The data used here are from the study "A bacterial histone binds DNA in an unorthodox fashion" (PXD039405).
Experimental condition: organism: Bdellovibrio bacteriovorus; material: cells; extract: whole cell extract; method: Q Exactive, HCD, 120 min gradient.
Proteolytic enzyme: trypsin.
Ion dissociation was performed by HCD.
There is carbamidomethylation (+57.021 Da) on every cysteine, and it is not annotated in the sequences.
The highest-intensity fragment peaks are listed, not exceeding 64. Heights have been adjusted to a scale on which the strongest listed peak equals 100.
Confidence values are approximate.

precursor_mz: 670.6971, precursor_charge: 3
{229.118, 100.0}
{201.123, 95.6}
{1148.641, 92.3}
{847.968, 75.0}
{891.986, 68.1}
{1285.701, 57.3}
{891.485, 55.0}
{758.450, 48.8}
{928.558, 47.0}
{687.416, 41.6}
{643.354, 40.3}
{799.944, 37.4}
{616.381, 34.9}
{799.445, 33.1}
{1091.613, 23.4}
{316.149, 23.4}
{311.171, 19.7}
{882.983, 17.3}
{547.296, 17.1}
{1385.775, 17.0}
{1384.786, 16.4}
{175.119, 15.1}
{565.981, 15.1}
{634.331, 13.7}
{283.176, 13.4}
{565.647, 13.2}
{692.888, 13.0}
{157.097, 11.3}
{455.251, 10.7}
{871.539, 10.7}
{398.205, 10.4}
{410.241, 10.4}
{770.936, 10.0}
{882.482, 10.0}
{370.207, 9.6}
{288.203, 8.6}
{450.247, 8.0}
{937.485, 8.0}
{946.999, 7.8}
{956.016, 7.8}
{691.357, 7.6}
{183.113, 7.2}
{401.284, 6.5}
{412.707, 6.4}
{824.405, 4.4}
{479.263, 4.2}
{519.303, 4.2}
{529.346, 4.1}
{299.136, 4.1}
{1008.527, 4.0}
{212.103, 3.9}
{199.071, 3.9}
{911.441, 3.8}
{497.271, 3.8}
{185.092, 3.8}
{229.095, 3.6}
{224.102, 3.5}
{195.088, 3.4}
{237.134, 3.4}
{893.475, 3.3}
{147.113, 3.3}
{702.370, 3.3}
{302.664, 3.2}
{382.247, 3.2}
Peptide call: VESPGGVVHGYGLAASQLLR
Conf.: 99%
Chemical formula: C89H144N26O27 | Monoisotopic mass: 2009.0694 Da | Matched intensity: 87% | Bonds covered: 18 of 19 | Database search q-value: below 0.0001
What each peak is: {"int GV": 157.097, "y1": 175.119, "int SP": 185.092, "int HG": 195.088, "a2": 201.123, "int PGG": 212.103, "b2": 229.118, "int VH": 237.134, "y2": 288.203, "int SPGG": 299.136, "int PGGV": 311.171, "b3": 316.149, "y3": 401.284, "int PGGVV": 410.241, "y4": 529.346, "int PGGVVH": 547.296, "y17+++": 565.647, "y17+++ M+1": 565.981, "y5": 616.381, "y12++": 643.354, "y6": 687.416, "y13++": 692.888, "y7": 758.450, "y15++": 770.936, "y16++": 799.445, "y16++ M+1": 799.944, "y17++": 847.968, "y8": 871.539, "y18-H2O++": 882.482, "y18-NH3++": 882.983, "y18++": 891.485, "y18++ M+1": 891.986, "y9": 928.558, "y19-H2O++": 946.999, "y19++": 956.016, "y10": 1091.613, "y11": 1148.641, "y12": 1285.701, "y13": 1384.786}